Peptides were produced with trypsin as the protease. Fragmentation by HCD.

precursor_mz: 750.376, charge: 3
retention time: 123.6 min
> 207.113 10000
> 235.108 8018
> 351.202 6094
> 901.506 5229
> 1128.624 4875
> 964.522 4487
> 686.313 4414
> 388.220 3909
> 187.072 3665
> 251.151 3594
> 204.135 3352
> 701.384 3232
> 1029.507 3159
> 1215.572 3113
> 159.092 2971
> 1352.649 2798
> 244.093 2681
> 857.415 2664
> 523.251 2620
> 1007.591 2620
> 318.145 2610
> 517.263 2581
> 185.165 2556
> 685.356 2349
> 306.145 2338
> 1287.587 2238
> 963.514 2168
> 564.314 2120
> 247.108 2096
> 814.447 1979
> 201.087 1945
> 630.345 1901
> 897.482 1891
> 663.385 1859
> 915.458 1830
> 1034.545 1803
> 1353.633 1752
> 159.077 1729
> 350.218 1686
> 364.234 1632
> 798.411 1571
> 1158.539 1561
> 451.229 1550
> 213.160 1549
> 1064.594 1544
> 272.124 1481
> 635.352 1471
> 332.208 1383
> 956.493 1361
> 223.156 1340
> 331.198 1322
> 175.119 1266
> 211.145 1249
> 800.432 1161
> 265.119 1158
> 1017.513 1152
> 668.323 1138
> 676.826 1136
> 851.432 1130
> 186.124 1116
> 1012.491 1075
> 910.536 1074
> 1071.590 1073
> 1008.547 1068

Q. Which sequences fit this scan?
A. YAAELHLVHWNTKYGDFGK - confident, 99%

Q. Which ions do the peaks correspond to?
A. a2+ = 207.113 | b2+ = 235.108 | y3+ = 351.202 | y6+ = 686.313 | y2+ = 204.135 | y9+ = 1029.507 | y10+ = 1215.572 | immonium W = 159.092 | y11+ = 1352.649 | y5+ = 523.251 | b3+ = 306.145 | b8+ = 897.482 | y8+ = 915.458 | b9+ = 1034.545 | internal-HLV = 350.218 | internal-LHL = 364.234 | b7+ = 798.411 | internal-AELH = 451.229 | internal-AAE = 272.124 | y11++ = 676.826 | y14++ = 851.432 | y2-H2O+ = 186.124

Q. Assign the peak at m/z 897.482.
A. The peak at m/z 897.482 comes from b8+, that is, the first 8 residues (YAAELHLV), charge 1+.

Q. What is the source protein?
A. Carbonic anhydrase 2 (CA2, P00918), residues 114 to 132.